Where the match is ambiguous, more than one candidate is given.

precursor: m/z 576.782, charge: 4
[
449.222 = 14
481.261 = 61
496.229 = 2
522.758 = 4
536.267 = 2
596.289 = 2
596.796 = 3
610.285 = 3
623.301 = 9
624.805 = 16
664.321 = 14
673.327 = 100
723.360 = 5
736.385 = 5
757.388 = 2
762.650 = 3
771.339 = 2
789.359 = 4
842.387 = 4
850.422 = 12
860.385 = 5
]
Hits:
1) AATC[Carbamidomethyl]QVTGAVPGFGHNISHSHR, probability 90%
Modifications: carbamidomethylation on C4; Calculated mass: 2303.0978 Da; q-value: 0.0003; Taxon: Clavibacter nebraskensis; Measured neutral mass: 2303.099 Da; Order not fixed by the main ion series: A1-G8, G14-H15, H19-R22
Fragment ions: 673.327: y12++ | 624.805: y11++ | 449.222: y12+++ | 664.321: y12-H2O++ | 850.422: y7 | 623.301: y5 | 736.385: y6 | 860.385: b9 | 842.387: b9-H2O | 522.758: y9++ | 789.359: b8 | 771.339: b8-H2O | 496.229: PGFGH internal | 536.267: y4 | 596.289: y10++

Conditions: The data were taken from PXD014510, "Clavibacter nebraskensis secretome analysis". The sample was obtained from Clavibacter nebraskensis NCPPB 2581. Conditions of this sample: material: bacterial secretome; strain: DOAB232 (weakly aggressive); medium: tomato xylem sap (non-host). Digestion enzyme: trypsin. Spectra were acquired on Q Exactive.